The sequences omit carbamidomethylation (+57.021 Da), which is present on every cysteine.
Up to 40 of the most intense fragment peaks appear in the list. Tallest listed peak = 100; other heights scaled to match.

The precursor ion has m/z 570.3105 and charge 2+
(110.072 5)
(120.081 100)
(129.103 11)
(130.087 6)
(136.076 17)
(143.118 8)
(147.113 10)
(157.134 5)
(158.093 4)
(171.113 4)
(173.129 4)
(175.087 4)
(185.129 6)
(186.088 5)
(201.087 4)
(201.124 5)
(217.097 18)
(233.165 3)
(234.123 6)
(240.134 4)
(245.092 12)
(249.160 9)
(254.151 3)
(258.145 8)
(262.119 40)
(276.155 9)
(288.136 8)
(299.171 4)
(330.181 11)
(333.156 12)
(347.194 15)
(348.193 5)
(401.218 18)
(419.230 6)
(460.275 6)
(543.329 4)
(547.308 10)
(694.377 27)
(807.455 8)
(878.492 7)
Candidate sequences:
1) FNAIFSLAEK [99%]
Mods: none
Molecular formula: C54H82N12O15
Calculated mass: 1138.6023 Da
Bonds covered: 8 of 9
From protein: Methyl-accepting chemotaxis protein (TPE_1516, S6A413)
Protein positions: 599-608
Measured neutral mass: 1138.606 Da
Order taken from the database: F1-N2
Fragment assignments:
m/z 147.113: y1
m/z 276.155: y2
m/z 347.194: y3
m/z 460.275: y4
m/z 547.308: y5
m/z 694.377: y6
m/z 807.455: y7
m/z 878.492: y8
m/z 262.119: b2
m/z 333.156: b3
m/z 129.103: y1-18
m/z 130.087: y1-17
m/z 258.145: y2-18
m/z 245.092: b2-17
m/z 234.123: a2
m/z 157.134: int AI-28
m/z 158.093: int NA-28
m/z 173.129: int SL-28
m/z 185.129: int AI
m/z 186.088: int NA
m/z 201.087: int AE
m/z 201.124: int SL
m/z 299.171: int NAI
m/z 330.181: int IFS-18
m/z 348.193: int IFS
m/z 419.230: int AIFS
m/z 120.081: F immonium

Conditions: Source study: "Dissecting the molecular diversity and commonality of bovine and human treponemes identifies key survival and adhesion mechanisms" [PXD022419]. Sample conditions: organism: Treponema pedis; material: cell pellet. Peptides were produced with trypsin as the protease. Mass spectrometer: Q Exactive.